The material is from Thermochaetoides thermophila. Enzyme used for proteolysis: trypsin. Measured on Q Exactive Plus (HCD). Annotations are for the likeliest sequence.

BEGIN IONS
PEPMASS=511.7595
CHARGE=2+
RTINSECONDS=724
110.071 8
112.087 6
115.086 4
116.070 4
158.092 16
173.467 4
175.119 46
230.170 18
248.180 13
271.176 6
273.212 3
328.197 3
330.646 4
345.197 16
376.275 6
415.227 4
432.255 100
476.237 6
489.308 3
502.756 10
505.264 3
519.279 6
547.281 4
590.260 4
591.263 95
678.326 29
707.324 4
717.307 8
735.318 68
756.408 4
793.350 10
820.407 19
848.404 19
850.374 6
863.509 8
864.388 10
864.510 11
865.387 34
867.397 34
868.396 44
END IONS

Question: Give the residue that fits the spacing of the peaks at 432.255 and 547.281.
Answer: The spacing of 115.026 matches aspartate (D), whose residue mass is 115.027.

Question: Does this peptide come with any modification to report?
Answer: Yes, it carries a TMT 6/10/11-plex tag on the N-terminus.

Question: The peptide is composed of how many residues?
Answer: 7 residues.

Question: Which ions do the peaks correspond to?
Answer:
175.12	y1
432.26	y4
547.28	y5
678.33	y6
345.20	b1
476.24	b2
591.26	b3
735.32	b5
848.40	b6
158.09	y1-NH3
271.18	y2-NH3
328.20	y3-NH3
415.23	y4-NH3
717.31	b5-H2O
707.32	a5
820.41	a6
502.76	p-H2O²⁺
112.09	imm R-NH3
230.17	cleaved tag

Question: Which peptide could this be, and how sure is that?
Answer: [TMT6plex]-DMDSGLR
Assignment confidence: 0.99

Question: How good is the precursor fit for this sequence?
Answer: Calculation gives m/z 511.7605, hence an error of -2.0 ppm.

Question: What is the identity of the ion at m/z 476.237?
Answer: m/z 476.237, ion b2, the first 2 residues (DM), charge 1+.

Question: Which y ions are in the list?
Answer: y1, y4, y5 and y6.